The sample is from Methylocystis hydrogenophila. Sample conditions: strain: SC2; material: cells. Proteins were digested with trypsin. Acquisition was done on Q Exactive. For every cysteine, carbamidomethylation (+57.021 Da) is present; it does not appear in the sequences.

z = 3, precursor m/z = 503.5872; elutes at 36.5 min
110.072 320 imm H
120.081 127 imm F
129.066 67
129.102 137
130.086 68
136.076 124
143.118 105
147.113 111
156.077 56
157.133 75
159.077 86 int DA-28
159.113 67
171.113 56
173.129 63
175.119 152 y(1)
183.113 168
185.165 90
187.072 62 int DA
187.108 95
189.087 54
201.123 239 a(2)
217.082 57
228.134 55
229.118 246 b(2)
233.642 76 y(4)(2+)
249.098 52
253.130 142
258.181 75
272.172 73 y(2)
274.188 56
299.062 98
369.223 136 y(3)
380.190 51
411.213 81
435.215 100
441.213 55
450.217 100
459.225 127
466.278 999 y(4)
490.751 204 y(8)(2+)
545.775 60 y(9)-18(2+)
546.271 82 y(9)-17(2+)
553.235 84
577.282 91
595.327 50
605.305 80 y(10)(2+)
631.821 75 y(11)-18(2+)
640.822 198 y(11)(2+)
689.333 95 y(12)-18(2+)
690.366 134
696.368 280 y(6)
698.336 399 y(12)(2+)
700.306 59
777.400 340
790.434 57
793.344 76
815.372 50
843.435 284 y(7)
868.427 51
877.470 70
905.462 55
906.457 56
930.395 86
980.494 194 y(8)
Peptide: IDATQHFTEPPPR
How sure: 0.99
PTMs: none; Monoisotopic mass: 1507.7419 Da; Precursor error: -1.4 ppm; Matched intensity: 55%; Cleavages seen: 10 of 12; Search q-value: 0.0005; Precursor neutral mass: 1507.740 Da; Order not fixed by the main ion series: T4-Q5, T8-E9
Probable second peptide in the scan: GAVSLDESVK/2 at m/z 502.77, with b(2) 129.066, y(1) 147.113, b(3) 228.134, y(5) 577.282, y(6) 690.366, y(7) 777.400